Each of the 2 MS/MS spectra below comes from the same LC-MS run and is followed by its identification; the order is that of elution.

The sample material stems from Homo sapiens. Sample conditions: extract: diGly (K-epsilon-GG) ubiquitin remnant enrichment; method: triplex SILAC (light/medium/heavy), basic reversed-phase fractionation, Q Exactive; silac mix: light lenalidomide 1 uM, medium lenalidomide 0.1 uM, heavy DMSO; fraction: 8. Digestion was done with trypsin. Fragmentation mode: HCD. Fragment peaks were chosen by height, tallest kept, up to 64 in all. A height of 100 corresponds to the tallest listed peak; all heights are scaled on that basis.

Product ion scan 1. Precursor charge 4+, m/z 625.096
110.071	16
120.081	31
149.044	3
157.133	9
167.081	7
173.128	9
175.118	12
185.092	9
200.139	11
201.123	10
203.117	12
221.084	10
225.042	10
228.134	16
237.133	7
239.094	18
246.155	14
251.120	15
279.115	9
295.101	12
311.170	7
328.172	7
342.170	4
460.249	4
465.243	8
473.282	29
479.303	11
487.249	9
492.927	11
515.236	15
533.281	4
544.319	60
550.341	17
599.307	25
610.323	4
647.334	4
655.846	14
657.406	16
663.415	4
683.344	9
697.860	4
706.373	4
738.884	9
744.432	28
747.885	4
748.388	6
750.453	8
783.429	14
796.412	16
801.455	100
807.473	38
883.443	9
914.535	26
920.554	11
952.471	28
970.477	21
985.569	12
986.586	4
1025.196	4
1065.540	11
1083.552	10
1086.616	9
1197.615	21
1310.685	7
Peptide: FMVHPAISSINLTTALGSLANIAR (confidence 99%)
Elemental formula: C111H185N31O32S
Calculated mass: 2496.3523 Da
Share of listed intensity explained: 71%
Bond coverage: 19 of 23
Explained peaks: 110.07 [H immonium], 120.08 [F immonium], 173.13 [int. IS-CO], 175.12 [y1], 200.14 [int. IN-CO], 201.12 [int. IS], 228.13 [int. IN], 237.13 [int. VH], 246.16 [y2], 251.12 [a2], 279.12 [b2], 342.17 [b6^2], 473.28 [y4], 487.25 [a4], 515.24 [b4], 533.28 [b10-H2O^2], 544.32 [y5], 599.31 [b11^2], 647.33 [b12-NH3^2], 655.85 [b12^2], 657.41 [y6], 697.86 [b13-NH3^2], 706.37 [b13^2], 744.43 [y7], 747.89 [b14-H2O^2], 748.39 [b14-NH3^2], 796.41 [b7], 801.46 [y8], 883.44 [b8], 914.54 [y9], 952.47 [b9-H2O], 970.48 [b9], 985.57 [y10], 1065.54 [b10-H2O], 1083.55 [b10], 1086.62 [y11], 1197.62 [b11], 1310.69 [b12]

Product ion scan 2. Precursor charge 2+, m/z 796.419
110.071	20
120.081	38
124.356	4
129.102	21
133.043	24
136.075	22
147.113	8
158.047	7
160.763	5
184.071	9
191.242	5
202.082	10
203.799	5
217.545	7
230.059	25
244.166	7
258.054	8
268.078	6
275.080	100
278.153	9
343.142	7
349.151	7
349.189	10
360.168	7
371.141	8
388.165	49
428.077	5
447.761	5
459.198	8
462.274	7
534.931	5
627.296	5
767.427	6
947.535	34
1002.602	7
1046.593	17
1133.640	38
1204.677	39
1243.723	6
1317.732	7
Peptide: C[Carbamidomethyl]NLASVMLQLLAMK (confidence 99%)
Elemental formula: C68H122N18O19S3
Calculated mass: 1590.8296 Da
Share of listed intensity explained: 61%
Bond coverage: 8 of 13
Explained peaks: 129.10 [y1-H2O], 133.04 [a1], 147.11 [y1], 258.05 [b2-NH3], 275.08 [b2], 278.15 [y2], 349.19 [y3], 360.17 [a3], 371.14 [b3-NH3], 388.17 [b3], 459.20 [b4], 462.27 [y4], 627.30 [b6-H2O], 947.54 [y8], 1133.64 [y10], 1204.68 [y11]